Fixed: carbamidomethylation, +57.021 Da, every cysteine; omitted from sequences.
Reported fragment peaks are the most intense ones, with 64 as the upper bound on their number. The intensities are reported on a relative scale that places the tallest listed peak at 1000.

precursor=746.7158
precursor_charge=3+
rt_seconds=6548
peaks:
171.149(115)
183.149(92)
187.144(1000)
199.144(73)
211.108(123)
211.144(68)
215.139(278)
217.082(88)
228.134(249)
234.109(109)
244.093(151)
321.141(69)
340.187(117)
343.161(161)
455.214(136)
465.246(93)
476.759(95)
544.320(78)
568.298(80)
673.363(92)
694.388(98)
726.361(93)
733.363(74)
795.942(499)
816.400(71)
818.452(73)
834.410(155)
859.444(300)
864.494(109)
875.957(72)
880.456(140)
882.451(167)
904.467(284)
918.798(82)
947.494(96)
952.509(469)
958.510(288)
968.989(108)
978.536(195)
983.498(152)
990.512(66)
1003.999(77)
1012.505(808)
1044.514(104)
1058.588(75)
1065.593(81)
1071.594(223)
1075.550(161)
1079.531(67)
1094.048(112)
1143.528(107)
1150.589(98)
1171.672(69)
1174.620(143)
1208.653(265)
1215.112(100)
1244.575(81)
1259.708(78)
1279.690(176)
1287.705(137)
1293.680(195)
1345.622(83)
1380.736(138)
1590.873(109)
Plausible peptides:
#1 TLSEGCPLTAHLVWEQLQR: 75%
#2 TLSEGCPLTAHLVWEQIQR: 25%
These differ only by I and L, which have the same mass.
Precursor neutral mass: 2237.126 Da
Marked peaks under the best match:
544.32 → y4
673.36 → y5 +E
859.44 → y6 +W
958.51 → y7 +V
1071.59 → y8 +L
1208.65 → y9 +H
1279.69 → y10 +A
1380.74 → y11 +T
1590.87 → y13 +PL
795.94 → y13(2+)
875.96 → y14(2+) +C
904.47 → y15(2+) +G
968.99 → y16(2+) +E
1012.51 → y17(2+) +S
215.14 → b2 +TL
1004.00 → y17-NH3(2+)
187.14 → a2
183.15 → int. PL-CO
211.14 → int. PL
217.08 → int. SE
Apparently also in the isolation window: VQDPLEIVGLRDTTVTTCTGVEM(+15.99)FRK (4+), giving b2 228.13, b3 343.16, y5 726.36, y7 882.45, y8 983.50, y9 1143.53, y10 1244.58, y11 1345.62

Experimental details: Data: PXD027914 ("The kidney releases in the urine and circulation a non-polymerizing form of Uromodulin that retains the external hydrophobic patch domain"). Sample conditions: organism: Homo sapiens; method: Orbitrap Fusion Lumos, trypsin digest, EThcD. Protease for the digest: trypsin. Fragmentation method: HCD.